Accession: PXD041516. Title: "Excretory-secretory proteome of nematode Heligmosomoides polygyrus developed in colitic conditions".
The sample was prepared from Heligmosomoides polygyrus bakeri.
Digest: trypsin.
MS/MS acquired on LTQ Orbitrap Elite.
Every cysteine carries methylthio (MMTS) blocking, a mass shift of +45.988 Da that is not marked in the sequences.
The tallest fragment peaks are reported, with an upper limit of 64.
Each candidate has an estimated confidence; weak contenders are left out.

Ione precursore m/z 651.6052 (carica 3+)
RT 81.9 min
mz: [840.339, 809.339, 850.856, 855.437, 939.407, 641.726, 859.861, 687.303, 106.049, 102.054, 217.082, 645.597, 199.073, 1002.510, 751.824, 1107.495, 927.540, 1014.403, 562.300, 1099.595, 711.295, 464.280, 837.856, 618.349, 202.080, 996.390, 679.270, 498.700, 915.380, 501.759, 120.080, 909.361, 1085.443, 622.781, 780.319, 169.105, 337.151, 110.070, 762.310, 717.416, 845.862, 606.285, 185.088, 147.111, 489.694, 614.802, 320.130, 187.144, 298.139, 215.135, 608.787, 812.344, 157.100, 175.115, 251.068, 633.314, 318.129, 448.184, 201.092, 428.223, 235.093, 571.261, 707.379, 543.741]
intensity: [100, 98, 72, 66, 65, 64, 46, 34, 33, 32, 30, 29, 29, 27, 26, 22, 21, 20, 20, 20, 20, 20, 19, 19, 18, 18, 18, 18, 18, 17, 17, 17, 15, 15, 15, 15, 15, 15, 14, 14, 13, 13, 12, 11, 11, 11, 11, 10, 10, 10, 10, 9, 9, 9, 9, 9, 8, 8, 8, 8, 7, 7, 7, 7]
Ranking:
1) RYLECEVPAHEEDTES, probability 0.99
Calculated monoisotopic mass: 1951.7928 Da | Precursor error: +0.5 ppm | Intensity explained: 55% | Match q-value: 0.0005 | Protein match: Oncosphere protein (HPBE_LOCUS290, A0A183F2E3) | Measured neutral mass: 1951.794 Da | Specificity: one end was not made by the enzyme | Stretches of unproven order: R1-E4, P8-A9
Ion assignments:
mz,ion
106.049,y1
235.093,y2
1014.403,y9
562.300,b4
711.295,b5
840.339,b6
939.407,b7
1107.495,b9
622.781,b10^2
687.303,b11^2
751.824,b12^2
809.339,b13^2
859.861,b14^2
217.082,y2-H2O
318.129,y3-H2O
996.390,y9-H2O
498.700,y9-H2O^2
850.856,b14-H2O^2
915.380,b15-H2O^2
812.344,a6
645.597,precursor-H2O^3
679.270,int. PAHEED
102.054,Imm-E
110.070,Imm-H